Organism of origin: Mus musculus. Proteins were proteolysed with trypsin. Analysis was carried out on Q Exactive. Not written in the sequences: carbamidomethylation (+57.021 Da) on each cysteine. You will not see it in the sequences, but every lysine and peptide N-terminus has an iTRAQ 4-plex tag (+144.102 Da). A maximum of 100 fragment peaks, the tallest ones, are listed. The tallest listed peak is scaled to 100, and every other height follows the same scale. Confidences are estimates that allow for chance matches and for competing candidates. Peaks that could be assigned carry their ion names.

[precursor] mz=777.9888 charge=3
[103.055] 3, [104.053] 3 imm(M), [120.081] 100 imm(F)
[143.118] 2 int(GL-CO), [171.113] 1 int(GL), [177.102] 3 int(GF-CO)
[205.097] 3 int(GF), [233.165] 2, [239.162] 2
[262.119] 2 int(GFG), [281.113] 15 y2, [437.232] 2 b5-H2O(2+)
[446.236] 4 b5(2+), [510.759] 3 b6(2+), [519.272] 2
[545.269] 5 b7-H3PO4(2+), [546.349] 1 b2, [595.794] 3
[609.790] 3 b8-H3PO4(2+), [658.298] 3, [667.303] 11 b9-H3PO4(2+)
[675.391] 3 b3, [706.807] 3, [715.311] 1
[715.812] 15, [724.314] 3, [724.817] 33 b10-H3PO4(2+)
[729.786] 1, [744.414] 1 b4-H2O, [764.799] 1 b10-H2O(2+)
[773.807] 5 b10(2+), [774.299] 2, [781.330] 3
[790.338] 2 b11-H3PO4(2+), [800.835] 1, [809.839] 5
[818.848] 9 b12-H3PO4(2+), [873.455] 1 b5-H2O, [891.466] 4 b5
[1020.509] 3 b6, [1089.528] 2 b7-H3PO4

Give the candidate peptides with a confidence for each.
1. KEESEES(+79.97)EDDMGFGLFD, probability 99%

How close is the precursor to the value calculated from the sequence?
Error +2.8 ppm vs. calculated m/z 777.9867.

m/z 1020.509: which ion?
Peak at m/z 1020.509, assigned b6: the first 6 residues (KEESEE), charge 1+.

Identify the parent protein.
Large ribosomal subunit protein P1 (Rplp1, P47955), residues 98 to 114.

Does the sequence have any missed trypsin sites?
1 altogether: after K1.